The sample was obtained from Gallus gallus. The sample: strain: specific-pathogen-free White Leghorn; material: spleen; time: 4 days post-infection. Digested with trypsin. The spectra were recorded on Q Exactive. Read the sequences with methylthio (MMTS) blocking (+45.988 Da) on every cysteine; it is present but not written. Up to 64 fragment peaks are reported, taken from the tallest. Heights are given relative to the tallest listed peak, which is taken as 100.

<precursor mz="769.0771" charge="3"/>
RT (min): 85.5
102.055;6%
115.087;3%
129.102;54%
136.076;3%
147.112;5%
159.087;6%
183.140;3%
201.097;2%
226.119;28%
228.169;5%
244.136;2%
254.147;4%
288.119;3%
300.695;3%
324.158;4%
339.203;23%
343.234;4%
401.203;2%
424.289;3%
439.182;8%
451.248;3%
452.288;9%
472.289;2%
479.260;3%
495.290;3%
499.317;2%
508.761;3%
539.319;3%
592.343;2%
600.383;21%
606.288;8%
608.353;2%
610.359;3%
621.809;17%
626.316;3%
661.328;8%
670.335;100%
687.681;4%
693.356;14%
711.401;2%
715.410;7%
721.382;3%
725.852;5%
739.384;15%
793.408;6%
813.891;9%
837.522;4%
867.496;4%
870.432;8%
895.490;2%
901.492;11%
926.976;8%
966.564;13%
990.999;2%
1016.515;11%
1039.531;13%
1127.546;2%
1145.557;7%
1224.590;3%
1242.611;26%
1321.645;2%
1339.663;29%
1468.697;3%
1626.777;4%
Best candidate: VKPQLLSAEPPEDWDTRPVK
Reliability: 99%
Modifications: none
Calculated mass: 2304.2114 Da
Precursor mass error: -0.8 ppm
Bond coverage: 15 of 19
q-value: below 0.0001
Protein match: protein disulfide-isomerase (PDIA2, A0A1D5PKM6)
Species: Gallus gallus
Precursor neutral mass: 2304.209 Da
Identified fragments:
102.055	E immonium
129.102	y1-H2O
147.112	y1
226.119	internal PQ
228.169	b2
288.119	internal SAE
300.695	y5²⁺
324.158	internal EPP
339.203	internal PQL
343.234	y3
401.203	internal LSAE
439.182	internal PPED
451.248	y7²⁺
452.288	internal PQLL
508.761	y8²⁺
539.319	internal PQLLS
600.383	y5
610.359	internal PQLLSA
621.809	y10²⁺
661.328	y11-H2O²⁺
670.335	y11²⁺
693.356	y18³⁺
715.410	y6
725.852	y12-H2O²⁺
813.891	y14²⁺
837.522	b8
870.432	y15²⁺
901.492	y7
926.976	y16²⁺
966.564	b9
990.999	y17²⁺
1016.515	y8
1039.531	y18²⁺
1127.546	y9-H2O
1145.557	y9
1224.590	y10-H2O
1242.611	y10
1321.645	y11-H2O
1339.663	y11
1468.697	y12
1626.777	y14